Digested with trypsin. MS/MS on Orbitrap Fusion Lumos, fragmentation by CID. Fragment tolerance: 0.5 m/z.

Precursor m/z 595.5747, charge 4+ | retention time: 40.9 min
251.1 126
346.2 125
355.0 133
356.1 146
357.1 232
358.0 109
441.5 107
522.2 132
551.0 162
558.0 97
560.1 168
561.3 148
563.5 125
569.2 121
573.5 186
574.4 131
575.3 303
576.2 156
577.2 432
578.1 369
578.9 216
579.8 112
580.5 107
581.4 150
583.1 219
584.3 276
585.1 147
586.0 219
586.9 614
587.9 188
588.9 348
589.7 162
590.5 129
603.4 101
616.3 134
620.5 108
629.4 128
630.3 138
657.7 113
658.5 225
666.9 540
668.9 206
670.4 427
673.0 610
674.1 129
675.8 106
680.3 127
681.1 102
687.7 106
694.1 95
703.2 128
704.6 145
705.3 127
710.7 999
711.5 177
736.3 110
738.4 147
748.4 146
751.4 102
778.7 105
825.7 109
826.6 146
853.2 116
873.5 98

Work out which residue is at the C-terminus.
K, lysine.

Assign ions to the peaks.
710.7,y18 3+
673.0,y17 3+
588.9,b15 3+
738.4,y12 2+
704.6,b12 2+
616.3,y5
703.2,y11 2+
251.1,b2
346.2,b3-H2O
853.2,y14 2+

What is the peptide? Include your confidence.
HILPLTNDAERFNEIVKNQK (prob. 0.99)